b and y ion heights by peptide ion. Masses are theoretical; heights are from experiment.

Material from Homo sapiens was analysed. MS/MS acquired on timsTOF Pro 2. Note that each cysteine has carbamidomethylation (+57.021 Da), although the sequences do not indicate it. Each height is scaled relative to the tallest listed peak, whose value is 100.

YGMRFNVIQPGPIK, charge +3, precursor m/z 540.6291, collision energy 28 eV
(256.166,46) "y5++";
(385.176,5) "b6++";
(414.271,35) "y4";
(426.271,32) "y8++";
(491.252,90) "b8++";
(508.234,40) "b4";
(511.324,100) "y5";
(603.808,42) "b10++";
(634.877,52) "y11++";
(639.382,34) "y6";
(655.302,13) "b5";
(700.398,11) "y12++";
(728.908,29) "y13++";
(752.466,28) "y7";
(769.345,52) "b6";
(851.535,19) "y8";
(868.413,33) "b7";
(981.497,35) "b8"

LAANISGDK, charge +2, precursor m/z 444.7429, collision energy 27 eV
(319.161,41) "y3";
(370.208,26) "b4";
(406.193,100) "y4";
(519.277,39) "y5";
(570.325,9) "b6";
(633.320,32) "y6";
(704.357,95) "y7";
(775.394,62) "y8"

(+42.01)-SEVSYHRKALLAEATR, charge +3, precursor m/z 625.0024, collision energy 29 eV
(387.229,35) "y7++";
(515.259,50) "b8++";
(547.283,87) "y5";
(550.778,100) "b9++";
(607.320,35) "b10++";
(660.367,60) "y6";
(663.862,52) "b11++";
(773.452,48) "y7";
(1100.548,55) "b9";
(1213.632,37) "b10";
(1326.716,28) "b11"

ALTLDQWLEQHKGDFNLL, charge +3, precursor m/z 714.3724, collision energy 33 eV
(286.176,77) "b3";
(506.297,95) "y4";
(514.287,17) "b5";
(642.346,53) "b6";
(657.346,42) "y11++";
(678.346,52) "y6";
(750.386,19) "y12++";
(806.441,64) "y7";
(814.415,64) "y13++";
(828.425,67) "b7";
(871.928,73) "y14++";
(928.471,58) "y15++";
(941.509,33) "b8";
(943.500,33) "y8";
(948.966,67) "b16++";
(978.994,91) "y16++";
(1005.508,100) "b17++";
(1070.552,36) "b9";
(1071.558,25) "y9";
(1200.601,43) "y10";
(1313.685,49) "y11"

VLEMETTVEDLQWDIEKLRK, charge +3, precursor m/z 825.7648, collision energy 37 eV
(213.160,38) "b2";
(337.221,35) "y5++";
(342.202,65) "b3";
(393.763,33) "y6++";
(416.298,35) "y3";
(473.243,29) "b4";
(544.317,39) "y8++";
(544.393,25) "y4";
(602.285,83) "b5";
(608.346,25) "y9++";
(664.888,17) "y10++";
(673.436,17) "y5";
(703.333,29) "b6";
(722.401,34) "y11++";
(786.520,10) "y6";
(786.923,47) "y12++";
(804.381,23) "b7";
(836.457,35) "y13++";
(886.981,54) "y14++";
(903.449,16) "b8";
(937.505,98) "y15++";
(1002.026,54) "y16++";
(1032.492,30) "b9";
(1067.546,100) "y17++";
(1087.626,25) "y8";
(1132.067,81) "y18++";
(1147.519,4) "b10";
(1188.609,9) "y19++";
(1215.684,15) "y9";
(1328.769,15) "y10";
(1443.795,26) "y11"

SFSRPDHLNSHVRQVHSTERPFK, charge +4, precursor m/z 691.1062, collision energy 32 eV
(432.732,15) "y7++";
(470.735,86) "b8++";
(478.241,40) "b4";
(527.757,53) "b9++";
(571.273,100) "b10++";
(690.321,51) "b6";
(777.425,51) "y6";
(810.940,72) "y13++";
(827.379,68) "b7";
(864.457,39) "y7";
(911.477,79) "y15++";
(940.464,18) "b8";
(1001.516,43) "y8"